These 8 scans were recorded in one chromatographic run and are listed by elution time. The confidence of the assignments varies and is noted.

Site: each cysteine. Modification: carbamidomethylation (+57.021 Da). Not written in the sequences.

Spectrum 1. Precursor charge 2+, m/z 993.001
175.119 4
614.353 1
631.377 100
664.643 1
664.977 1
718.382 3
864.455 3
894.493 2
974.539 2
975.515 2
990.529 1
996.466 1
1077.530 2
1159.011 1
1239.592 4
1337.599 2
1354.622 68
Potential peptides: none found

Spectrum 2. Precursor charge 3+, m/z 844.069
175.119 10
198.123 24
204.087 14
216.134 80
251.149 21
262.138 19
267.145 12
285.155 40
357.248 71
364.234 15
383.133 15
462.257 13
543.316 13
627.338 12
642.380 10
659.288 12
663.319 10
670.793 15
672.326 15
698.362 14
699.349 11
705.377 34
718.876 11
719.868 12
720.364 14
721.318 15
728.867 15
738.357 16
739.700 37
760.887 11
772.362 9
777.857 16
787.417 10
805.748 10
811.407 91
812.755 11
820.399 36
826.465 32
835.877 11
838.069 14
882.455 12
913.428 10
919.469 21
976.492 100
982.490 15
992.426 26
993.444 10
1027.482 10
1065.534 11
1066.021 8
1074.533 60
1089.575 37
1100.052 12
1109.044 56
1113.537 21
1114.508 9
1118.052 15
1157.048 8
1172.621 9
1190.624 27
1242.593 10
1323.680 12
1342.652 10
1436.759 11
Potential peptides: unknown

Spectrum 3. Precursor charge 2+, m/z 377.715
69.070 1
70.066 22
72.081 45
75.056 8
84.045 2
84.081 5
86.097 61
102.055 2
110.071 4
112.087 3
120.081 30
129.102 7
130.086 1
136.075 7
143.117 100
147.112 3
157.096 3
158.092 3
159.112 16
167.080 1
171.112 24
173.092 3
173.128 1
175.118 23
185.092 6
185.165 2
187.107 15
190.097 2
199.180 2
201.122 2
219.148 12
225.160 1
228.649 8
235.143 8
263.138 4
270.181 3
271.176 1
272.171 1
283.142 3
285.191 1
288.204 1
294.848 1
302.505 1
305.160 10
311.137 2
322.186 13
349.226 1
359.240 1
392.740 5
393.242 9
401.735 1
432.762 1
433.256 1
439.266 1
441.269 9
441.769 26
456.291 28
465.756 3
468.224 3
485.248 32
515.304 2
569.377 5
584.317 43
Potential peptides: no confident match

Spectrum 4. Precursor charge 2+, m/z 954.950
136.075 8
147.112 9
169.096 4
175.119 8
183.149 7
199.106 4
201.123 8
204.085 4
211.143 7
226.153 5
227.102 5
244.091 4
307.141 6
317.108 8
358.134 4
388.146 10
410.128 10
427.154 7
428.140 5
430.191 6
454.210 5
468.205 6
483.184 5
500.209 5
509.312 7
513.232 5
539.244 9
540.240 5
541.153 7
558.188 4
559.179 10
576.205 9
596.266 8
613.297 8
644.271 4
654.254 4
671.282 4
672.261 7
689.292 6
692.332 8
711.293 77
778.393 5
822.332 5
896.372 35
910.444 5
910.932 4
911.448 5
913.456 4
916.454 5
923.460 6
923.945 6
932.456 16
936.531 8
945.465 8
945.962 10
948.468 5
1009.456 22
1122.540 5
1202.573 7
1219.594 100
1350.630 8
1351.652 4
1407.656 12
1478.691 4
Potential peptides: no reliable match

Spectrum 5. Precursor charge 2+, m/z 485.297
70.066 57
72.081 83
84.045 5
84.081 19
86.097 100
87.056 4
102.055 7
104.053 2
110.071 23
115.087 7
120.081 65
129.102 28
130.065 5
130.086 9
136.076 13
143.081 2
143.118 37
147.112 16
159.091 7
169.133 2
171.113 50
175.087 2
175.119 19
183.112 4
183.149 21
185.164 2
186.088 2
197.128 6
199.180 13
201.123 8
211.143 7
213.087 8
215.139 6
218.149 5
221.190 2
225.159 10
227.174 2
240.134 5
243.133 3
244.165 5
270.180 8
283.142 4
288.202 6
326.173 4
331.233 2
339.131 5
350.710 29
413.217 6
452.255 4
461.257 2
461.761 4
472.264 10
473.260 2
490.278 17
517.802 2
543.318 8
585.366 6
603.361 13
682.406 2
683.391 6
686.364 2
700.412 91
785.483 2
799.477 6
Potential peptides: unassigned

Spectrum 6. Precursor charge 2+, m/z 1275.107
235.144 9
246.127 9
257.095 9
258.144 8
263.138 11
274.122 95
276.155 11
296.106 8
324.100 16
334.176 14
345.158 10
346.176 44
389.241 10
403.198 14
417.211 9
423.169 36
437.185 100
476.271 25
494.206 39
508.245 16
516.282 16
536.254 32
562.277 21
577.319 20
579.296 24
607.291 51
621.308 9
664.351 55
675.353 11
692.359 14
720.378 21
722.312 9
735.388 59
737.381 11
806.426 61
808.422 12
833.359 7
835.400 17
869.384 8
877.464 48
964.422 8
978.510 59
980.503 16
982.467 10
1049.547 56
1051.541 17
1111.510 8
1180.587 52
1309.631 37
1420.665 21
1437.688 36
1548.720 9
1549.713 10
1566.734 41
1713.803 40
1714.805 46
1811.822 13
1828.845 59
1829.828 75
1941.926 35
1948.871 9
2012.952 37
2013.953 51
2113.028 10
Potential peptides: unidentified
Part of the spectrum fits: LCYVALDFEQEMATAAASTSLEK, charge 2, m/z 1274.60; its peaks: b2 274.122, y2 276.155, y3 389.241, b3 437.185, y4 476.271, b4 536.254, y5 577.319, b5 607.291, y6 664.351, b6 720.378, y7 735.388, y8 806.426, b7 835.400, y9 877.464, y10 978.510, b8 982.467, y11 1049.547, b9 1111.510, y12 1180.587, y13 1309.631, y14 1437.688, y15 1566.734, y16 1713.803, y19 2012.952

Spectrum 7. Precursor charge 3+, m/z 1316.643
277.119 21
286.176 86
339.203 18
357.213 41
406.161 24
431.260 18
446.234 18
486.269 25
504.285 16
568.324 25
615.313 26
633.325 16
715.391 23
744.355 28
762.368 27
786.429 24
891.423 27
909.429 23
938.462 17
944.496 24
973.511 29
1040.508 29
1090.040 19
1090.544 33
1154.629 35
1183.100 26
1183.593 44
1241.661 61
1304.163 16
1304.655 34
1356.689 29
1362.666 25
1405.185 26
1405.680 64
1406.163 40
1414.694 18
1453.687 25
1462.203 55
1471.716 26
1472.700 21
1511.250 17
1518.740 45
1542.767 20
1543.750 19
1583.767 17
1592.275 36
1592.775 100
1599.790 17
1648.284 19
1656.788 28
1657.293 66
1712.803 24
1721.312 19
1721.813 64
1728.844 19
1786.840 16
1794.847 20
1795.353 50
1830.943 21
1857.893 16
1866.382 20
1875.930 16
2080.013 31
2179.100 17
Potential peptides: no peptide assigned

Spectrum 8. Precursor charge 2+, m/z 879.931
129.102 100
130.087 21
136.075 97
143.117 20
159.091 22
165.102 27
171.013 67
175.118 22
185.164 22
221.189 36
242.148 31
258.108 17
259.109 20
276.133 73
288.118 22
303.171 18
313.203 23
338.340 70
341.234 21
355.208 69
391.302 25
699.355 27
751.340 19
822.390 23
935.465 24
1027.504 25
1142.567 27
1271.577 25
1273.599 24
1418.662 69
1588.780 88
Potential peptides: no reliable match

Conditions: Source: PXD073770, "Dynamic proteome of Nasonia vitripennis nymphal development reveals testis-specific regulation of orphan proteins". Derived from Nasonia vitripennis. Proteolytic enzyme: trypsin. Acquisition was done on Q Exactive HF.